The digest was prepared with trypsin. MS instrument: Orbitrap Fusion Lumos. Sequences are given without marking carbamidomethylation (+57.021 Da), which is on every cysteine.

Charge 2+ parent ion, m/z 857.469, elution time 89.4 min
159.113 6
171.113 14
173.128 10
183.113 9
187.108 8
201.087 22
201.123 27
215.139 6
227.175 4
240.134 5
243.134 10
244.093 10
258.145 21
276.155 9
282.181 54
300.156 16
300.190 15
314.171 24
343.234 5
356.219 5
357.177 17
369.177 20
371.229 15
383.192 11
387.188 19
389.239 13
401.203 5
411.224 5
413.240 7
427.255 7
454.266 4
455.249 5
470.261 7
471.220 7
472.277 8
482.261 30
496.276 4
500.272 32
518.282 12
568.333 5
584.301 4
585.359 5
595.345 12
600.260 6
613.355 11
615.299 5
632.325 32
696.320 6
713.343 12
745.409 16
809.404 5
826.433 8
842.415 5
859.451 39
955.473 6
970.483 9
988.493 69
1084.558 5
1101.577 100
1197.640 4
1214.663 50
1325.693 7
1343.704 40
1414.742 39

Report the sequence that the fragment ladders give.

Neutral mass 1712.923 Da (precursor m/z 857.469, 2+).

y series, C-terminal residue first, counted from water plus a proton (19.018):
y2 276.155: +257.137 = a gap, perhaps E + K, or R + T
y3 389.239: +113.084 = L/I
y4 518.282: +129.043 = E
y5 632.325: +114.043 = N
y6 745.409: +113.084 = L/I
y7 859.451: +114.042 = N
y8 988.493: +129.042 = E
y9 1101.577: +113.084 = L/I
y10 1214.663: +113.086 = L/I
y11 1343.704: +129.041 = E
y12 1414.742: +71.038 = A
Going from the last y ion to the whole peptide (MH+): 299.19 = unidentified residues

Take a proton (1.007) as the start and read the b series from the N-terminus:
b2 201.123: +200.116 = a gap, perhaps L/I + S, or T + V
b3 300.190: +99.067 = V
b4 371.229: +71.039 = A
b5 500.272: +129.043 = E
b6 613.355: +113.083 = L/I
b? 1325.693: +712.338 = unidentified residues
From the last b ion to the whole peptide (MH+, less water): 370.23 = unidentified residues

These singly charged ions give only part of the sequence: [200.116 Da]VAELLENLNEL[257.137 Da]. Mass does not tell L from I, so L stands for either.

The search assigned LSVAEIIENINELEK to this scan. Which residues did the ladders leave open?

The gap of 200.116 is LS, calculated 200.116.
The gap of 257.137 is EK, calculated 257.138.
The peptide's calculated mass is 1712.920 Da.

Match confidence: 0.99
Fragment ions:
y9: 1101.577
y8: 988.493
b3-H2O: 282.181
y10: 1214.663
y11: 1343.704
y12: 1414.742
y7: 859.451
b5: 500.272
y5: 632.325
b5-H2O: 482.261
b2: 201.123
AEI internal: 314.171
AE internal: 201.087
y2-H2O: 258.145
SVAE internal: 387.188
IEN internal: 357.177
VAE internal: 300.156
y6: 745.409
b4: 371.229
b3: 300.190
VA internal: 171.113
y3: 389.239
b6-H2O: 595.345
y4: 518.282
b6: 613.355
EI internal: 243.134
a2: 173.128
EN internal: 244.093
y8-H2O: 970.483
y2: 276.155
b2-H2O: 183.113
a5: 472.277
SV internal: 187.108
b12: 1325.693
AEII internal: 427.255
VAEI internal: 413.240
IIEN internal: 470.261
ENIN internal: 471.220
SV-CO internal: 159.113
EI-CO internal: 215.139
y9-NH3: 1084.558
a6: 585.359
a4: 343.234
EII internal: 356.219
y5-NH3: 615.299
II internal: 227.175
y10-NH3: 1197.640